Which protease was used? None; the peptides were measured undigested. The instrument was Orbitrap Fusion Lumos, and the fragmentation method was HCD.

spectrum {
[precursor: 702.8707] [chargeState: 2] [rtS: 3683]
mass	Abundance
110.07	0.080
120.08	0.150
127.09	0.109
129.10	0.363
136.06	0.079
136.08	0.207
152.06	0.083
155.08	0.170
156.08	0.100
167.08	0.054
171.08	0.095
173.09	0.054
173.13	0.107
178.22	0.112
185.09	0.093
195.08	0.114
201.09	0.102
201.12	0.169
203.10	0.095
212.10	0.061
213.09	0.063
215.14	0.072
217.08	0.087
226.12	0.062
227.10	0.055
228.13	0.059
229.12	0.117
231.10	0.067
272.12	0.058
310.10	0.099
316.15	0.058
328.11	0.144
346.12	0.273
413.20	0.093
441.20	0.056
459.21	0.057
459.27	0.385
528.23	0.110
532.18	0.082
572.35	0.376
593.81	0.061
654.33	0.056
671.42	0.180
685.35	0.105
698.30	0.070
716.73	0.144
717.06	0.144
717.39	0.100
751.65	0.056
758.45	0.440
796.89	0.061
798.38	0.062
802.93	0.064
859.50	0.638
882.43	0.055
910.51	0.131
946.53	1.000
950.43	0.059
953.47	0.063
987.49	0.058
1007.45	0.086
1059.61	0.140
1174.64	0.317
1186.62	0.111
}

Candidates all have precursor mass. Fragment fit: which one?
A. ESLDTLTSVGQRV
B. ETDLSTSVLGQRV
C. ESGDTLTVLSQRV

B fits best. Counting the matched b and y ions gives 3 for A, 11 for B and 1 for C.

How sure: confident, 99%
Fragment ions: 173.13 -> int(LS-CO); 201.12 -> int(LS); 203.10 -> a2; 213.09 -> b2-H2O; 217.08 -> int(TD); 229.12 -> int(DL); 231.10 -> b2; 316.15 -> int(DLS); 328.11 -> b3-H2O; 346.12 -> b3; 441.20 -> b4-H2O; 459.21 -> b4; 459.27 -> y4; 528.23 -> b5-H2O; 572.35 -> y5; 671.42 -> y6; 758.45 -> y7; 859.50 -> y8; 946.53 -> y9; 1059.61 -> y10; 1174.64 -> y11